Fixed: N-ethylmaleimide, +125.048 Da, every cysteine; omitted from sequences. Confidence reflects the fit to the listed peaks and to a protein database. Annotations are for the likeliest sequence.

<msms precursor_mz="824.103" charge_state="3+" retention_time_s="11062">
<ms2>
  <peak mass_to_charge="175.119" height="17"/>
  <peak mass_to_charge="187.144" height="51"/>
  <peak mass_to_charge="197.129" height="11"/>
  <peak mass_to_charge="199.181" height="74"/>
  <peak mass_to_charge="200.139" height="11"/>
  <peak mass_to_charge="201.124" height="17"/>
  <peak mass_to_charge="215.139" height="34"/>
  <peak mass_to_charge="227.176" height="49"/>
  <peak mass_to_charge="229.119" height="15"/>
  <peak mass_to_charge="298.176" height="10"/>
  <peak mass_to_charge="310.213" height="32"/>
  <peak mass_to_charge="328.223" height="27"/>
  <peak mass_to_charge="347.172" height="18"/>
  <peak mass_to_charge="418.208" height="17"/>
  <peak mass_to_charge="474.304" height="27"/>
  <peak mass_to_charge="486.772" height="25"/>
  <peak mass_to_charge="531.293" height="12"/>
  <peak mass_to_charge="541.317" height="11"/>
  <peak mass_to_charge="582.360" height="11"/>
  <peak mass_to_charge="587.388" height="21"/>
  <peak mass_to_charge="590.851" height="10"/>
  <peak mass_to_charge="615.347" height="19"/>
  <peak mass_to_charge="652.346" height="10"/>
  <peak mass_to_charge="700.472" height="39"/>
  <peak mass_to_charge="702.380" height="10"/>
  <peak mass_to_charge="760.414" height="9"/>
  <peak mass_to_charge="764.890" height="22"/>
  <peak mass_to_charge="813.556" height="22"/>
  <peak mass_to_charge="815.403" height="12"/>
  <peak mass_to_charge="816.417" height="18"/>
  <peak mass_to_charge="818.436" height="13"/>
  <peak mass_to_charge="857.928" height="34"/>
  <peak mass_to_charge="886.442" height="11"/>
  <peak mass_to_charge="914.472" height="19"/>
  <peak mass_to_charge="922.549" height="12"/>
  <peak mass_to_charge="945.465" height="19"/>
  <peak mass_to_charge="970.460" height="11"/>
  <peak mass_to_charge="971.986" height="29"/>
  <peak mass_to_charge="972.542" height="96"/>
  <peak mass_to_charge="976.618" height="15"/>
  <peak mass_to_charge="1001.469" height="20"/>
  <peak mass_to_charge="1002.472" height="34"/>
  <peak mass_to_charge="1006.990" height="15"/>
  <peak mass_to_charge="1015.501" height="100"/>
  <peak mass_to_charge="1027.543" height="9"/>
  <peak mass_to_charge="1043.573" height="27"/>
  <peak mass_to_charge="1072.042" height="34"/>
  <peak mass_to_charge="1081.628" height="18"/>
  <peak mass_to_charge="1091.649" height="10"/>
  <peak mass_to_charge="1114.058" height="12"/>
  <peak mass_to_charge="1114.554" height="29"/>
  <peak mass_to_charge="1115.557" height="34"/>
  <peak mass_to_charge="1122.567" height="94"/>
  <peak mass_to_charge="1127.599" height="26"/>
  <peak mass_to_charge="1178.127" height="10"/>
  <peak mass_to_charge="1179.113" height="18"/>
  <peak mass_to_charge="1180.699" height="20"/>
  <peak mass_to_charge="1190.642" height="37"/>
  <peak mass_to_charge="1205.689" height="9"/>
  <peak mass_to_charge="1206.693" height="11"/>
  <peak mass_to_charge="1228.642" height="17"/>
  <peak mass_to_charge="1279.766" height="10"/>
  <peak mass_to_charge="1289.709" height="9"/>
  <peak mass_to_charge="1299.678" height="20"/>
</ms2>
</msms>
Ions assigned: 615.35 is y6; 702.38 is y7; 816.42 is y8; 945.47 is y9; 764.89 is y14++; 857.93 is y15++; 914.47 is y16++; 971.99 is y17++; 1015.50 is y18++; 1072.04 is y19++; 1122.57 is y20++; 1179.11 is y21++; 227.18 is b2; 328.22 is b3; 200.14 is y2-H2O; 201.12 is y2-NH3; 1006.99 is y18-NH3++; 1114.06 is y20-NH3++; 310.21 is b3-H2O; 199.18 is a2; 818.44 is prec-NH3+++; 187.14 is int(LT-CO); 197.13 is int(LT-H2O); 215.14 is int(LT); 229.12 is int(DL)
Best match: ILTISDLWNNNLKENSPSNVAK
Confidence: 99%
Molecular formula: C108H176N30O36
Theoretical neutral mass: 2469.2864 Da
Matched intensity: 50%
Cleavages seen: 12 of 21
Protein match: Eukaryotic translation initiation factor 4G1, isoform B (eIF4G1, A8DZ29)
Protein positions: 1675-1696
Precursor neutral mass: 2469.287 Da
Residues the ladder does not order: N9-K13, P17-K22
Probable co-eluting peptide: AFQALIDAYGVASYR/2 at m/z 822.92, with 175.12 is y1; 347.17 is b3; 418.21 is b4; 531.29 is b5; 652.35 is y6; 815.40 is y7; 886.44 is y8; 1001.47 is y9; 1114.55 is y10

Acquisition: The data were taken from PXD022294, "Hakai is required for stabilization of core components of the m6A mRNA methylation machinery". Sample origin: Drosophila melanogaster. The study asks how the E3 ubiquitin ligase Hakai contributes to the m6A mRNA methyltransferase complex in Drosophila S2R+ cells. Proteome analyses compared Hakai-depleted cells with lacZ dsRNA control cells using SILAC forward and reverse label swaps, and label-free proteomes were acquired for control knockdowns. Experimental condition: strain: S2R+; material: cells; genotype: control knockdown (lacZ dsRNA). The digesting enzyme was trypsin. MS2 spectra: HCD, acquired on Q Exactive Plus.